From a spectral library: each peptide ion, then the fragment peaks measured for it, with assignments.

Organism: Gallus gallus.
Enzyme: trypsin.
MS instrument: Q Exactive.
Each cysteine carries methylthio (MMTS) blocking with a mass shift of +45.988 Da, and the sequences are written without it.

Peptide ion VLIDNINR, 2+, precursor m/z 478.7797
> '110.072' '13'
> '116.071' '2'
> '120.081' '5'
> '130.081' '4'
> '136.077' '5'
> '147.113' '3'
> '159.091' '4'
> '166.061' '4'
> '175.119' '16' = y(1)
> '183.113' '2'
> '185.164' '84' = a(2)
> '199.180' '12'
> '201.122' '3'
> '209.104' '2'
> '213.160' '35' = b(2)
> '219.141' '2'
> '223.156' '3'
> '230.078' '5' = int. DN
> '234.140' '2'
> '237.123' '6'
> '244.146' '2'
> '251.150' '2'
> '255.109' '2'
> '265.120' '2'
> '272.141' '10'
> '289.162' '6' = y(2)
> '303.176' '3'
> '343.165' '10'
> '385.220' '2' = y(3)-17
> '402.248' '4' = y(3)
> '499.264' '4' = y(4)-17
> '516.289' '47' = y(4)
> '581.260' '6'
> '614.291' '6' = y(5)-17
> '631.316' '66' = y(5)
> '694.353' '3'
> '703.381' '2'
> '727.380' '5' = y(6)-17
> '744.400' '100' = y(6)
> '857.484' '21' = y(7)
Est. probability: 99%

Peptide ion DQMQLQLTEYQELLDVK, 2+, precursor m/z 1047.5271
> '101.071' '12' = imm(Q)
> '104.053' '12' = imm(M)
> '120.081' '22'
> '129.095' '19'
> '133.061' '17'
> '147.112' '19' = y(1)
> '159.090' '11'
> '175.121' '11'
> '181.083' '11'
> '227.088' '14'
> '244.093' '100' = b(2)
> '246.185' '17' = y(2)
> '260.108' '29' = int. QM
> '353.182' '10'
> '361.208' '14' = y(3)
> '371.164' '12'
> '375.133' '23' = b(3)
> '431.227' '12'
> '459.220' '40'
> '474.293' '13' = y(4)
> '503.189' '19' = b(4)
> '572.305' '24'
> '587.375' '14' = y(5)
> '616.269' '18' = b(5)
> '722.384' '13'
> '941.503' '22'
> '1007.540' '20' = y(8)
> '1036.507' '36'
> '1136.571' '18' = y(9)
> '1149.587' '23'
> '1151.644' '62'
> '1237.628' '43' = y(10)
> '1262.658' '13'
> '1279.736' '14'
> '1350.719' '38' = y(11)
> '1408.746' '12'
> '1448.733' '11'
> '1461.734' '16' = y(12)-17
> '1478.778' '22' = y(12)
> '1591.859' '22' = y(13)
Est. probability: 99%

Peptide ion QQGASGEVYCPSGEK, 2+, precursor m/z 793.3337
> '101.071' '28' = a(1)
> '102.053' '17' = imm(E)
> '110.072' '31'
> '120.081' '25'
> '128.082' '13'
> '129.090' '73'
> '136.076' '21' = imm(Y)
> '147.115' '26' = y(1)
> '159.087' '14'
> '169.085' '12'
> '175.119' '23'
> '186.087' '28' = int. QG
> '240.098' '37' = b(2)-17
> '244.132' '14'
> '257.126' '20' = b(2)
> '266.125' '12'
> '276.134' '34'
> '288.203' '20'
> '297.120' '73' = b(3)-17
> '333.156' '19'
> '350.172' '17'
> '368.154' '27' = b(4)-17
> '371.157' '15' = int. PSGE
> '412.742' '17'
> '419.221' '14'
> '461.213' '28'
> '499.249' '12' = y(5)-18
> '517.263' '100' = y(5)
> '640.269' '15' = b(7)-18
> '656.381' '18'
> '666.257' '52' = y(6)
> '766.322' '17'
> '775.375' '33'
> '784.329' '99' = precursor-18^2+
> '824.471' '27'
> '829.323' '59' = y(7)
> '928.383' '29' = y(8)
> '1114.446' '30' = y(10)
> '1201.483' '41' = y(11)
> '1329.541' '31' = y(13)
Est. probability: 99%

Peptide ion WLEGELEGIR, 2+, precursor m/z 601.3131
> '102.055' '8' = imm(E)
> '110.072' '19'
> '120.081' '10'
> '130.068' '24'
> '132.080' '15'
> '136.075' '10'
> '141.088' '7'
> '147.098' '8'
> '159.092' '57' = imm(W)
> '170.062' '20'
> '175.119' '21' = y(1)
> '183.147' '15'
> '187.095' '21'
> '200.144' '17'
> '211.144' '10'
> '215.138' '8'
> '227.150' '12'
> '243.129' '7'
> '246.124' '8'
> '255.149' '44'
> '272.176' '63' = a(2)
> '274.120' '9'
> '283.144' '13'
> '300.166' '11'
> '345.224' '17' = y(3)
> '474.268' '8' = y(4)
> '587.349' '16' = y(5)
> '589.304' '14'
> '603.333' '18'
> '702.391' '7'
> '716.410' '25'
> '773.415' '45' = y(7)
> '789.425' '10'
> '801.459' '6'
> '816.319' '11'
> '884.446' '17' = y(8)-18
> '902.458' '100' = y(8)
> '926.550' '9'
> '930.506' '8'
> '1015.540' '38' = y(9)
Est. probability: 99%

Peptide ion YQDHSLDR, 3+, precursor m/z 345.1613
> '110.072' '30' = imm(H)
> '112.087' '6' = imm(R-17)
> '119.050' '12'
> '120.080' '5'
> '136.076' '100' = imm(Y)
> '147.049' '24'
> '158.083' '5'
> '173.126' '3'
> '175.119' '32' = y(1)
> '181.088' '7'
> '226.089' '6'
> '253.096' '7'
> '255.122' '3'
> '272.160' '8'
> '290.146' '8' = y(2)
> '305.159' '7' = y(5)-18^2+
> '308.522' '7'
> '314.166' '14' = y(5)^2+
> '319.706' '12'
> '336.131' '6'
> '343.172' '12'
> '346.862' '25'
> '354.160' '3'
> '358.178' '3'
> '362.670' '5' = y(6)-18^2+
> '364.125' '7'
> '371.677' '5' = y(6)^2+
> '372.176' '7'
> '401.178' '3'
> '403.229' '10' = y(3)
> '408.870' '6'
> '418.189' '17'
> '420.700' '2'
> '427.197' '36' = y(7)-17^2+
> '451.157' '3'
> '458.209' '3'
> '472.250' '3' = y(4)-18
> '490.262' '32' = y(4)
> '524.325' '3'
> '627.321' '8' = y(5)
Est. probability: 99%

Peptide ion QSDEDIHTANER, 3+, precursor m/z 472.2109
> '101.071' '29' = a(1)
> '110.072' '86' = imm(H)
> '115.083' '20'
> '126.057' '27'
> '129.093' '19'
> '141.100' '14'
> '169.095' '16'
> '171.077' '31'
> '175.111' '35'
> '181.061' '16'
> '185.096' '14'
> '199.077' '20'
> '228.134' '19'
> '245.074' '15'
> '251.150' '14' = int. IH
> '355.172' '47' = y(6)-18^2+
> '360.106' '13' = int. DED
> '364.178' '63' = y(6)^2+
> '373.222' '15'
> '400.219' '49'
> '411.715' '27' = y(7)-18^2+
> '420.720' '23' = y(7)^2+
> '460.246' '40'
> '466.207' '19' = precursor-18^3+
> '478.233' '17' = y(8)^2+
> '489.242' '34' = y(4)
> '524.744' '16'
> '533.749' '36' = y(9)-18^2+
> '542.755' '15' = y(9)^2+
> '557.186' '48' = b(5)-18
> '560.310' '17'
> '588.310' '20'
> '590.289' '100' = y(5)
> '600.269' '25' = y(10)^2+
> '631.343' '17'
> '655.414' '21'
> '702.378' '17'
> '717.353' '34'
> '727.347' '45' = y(6)
> '831.395' '23'
Est. probability: 99%